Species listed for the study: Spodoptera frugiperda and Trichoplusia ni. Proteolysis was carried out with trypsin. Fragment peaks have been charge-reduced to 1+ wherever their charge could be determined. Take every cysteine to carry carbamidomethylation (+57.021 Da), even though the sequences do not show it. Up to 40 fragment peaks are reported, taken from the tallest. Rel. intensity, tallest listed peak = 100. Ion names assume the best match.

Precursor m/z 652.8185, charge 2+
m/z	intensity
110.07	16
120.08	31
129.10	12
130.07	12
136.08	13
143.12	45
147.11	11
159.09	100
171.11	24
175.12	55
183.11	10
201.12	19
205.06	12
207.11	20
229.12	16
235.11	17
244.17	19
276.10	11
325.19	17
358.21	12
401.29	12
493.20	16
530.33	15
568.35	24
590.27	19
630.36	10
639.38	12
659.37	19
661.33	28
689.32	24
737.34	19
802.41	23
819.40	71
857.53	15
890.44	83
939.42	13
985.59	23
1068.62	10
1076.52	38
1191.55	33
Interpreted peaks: imm. W 159.09; y1 175.12; a2 201.12; b2 229.12; y3 401.29; y4 530.33; y5 659.37; y6 819.40; y7 890.44; y8 1076.52; y9 1191.55
Putative peptide: IDWACEELLR (99%)
Modified residues: only the fixed ones
Bond coverage: 8 of 9
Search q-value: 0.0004
Precursor neutral mass: 1303.622 Da
Residues the ladder does not order: none